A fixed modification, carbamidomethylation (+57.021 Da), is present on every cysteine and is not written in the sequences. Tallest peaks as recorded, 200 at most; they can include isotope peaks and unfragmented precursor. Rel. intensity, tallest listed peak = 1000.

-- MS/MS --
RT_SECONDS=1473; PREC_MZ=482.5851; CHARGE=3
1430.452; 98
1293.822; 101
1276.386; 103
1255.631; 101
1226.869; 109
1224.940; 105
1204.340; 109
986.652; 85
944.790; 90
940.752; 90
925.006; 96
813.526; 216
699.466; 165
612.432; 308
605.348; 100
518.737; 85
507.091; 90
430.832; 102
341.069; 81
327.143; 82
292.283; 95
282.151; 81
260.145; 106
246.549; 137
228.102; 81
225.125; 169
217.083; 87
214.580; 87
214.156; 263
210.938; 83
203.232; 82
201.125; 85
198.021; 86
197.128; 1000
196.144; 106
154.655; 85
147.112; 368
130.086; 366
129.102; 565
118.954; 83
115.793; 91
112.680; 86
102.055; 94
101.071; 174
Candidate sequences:
1. QLDEM[+15.9949]NSPRIVK - uncertain
Observed mass: 1444.733 Da
Ions assigned: y1-H2O 129.102, y1 147.112, y1-NH3 130.086, a2 214.156, a1 101.071, b2-NH3 225.125, imm(E) 102.055

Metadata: The sample under study is from Homo sapiens. Cleavage enzyme: trypsin. Ion dissociation was performed by HCD.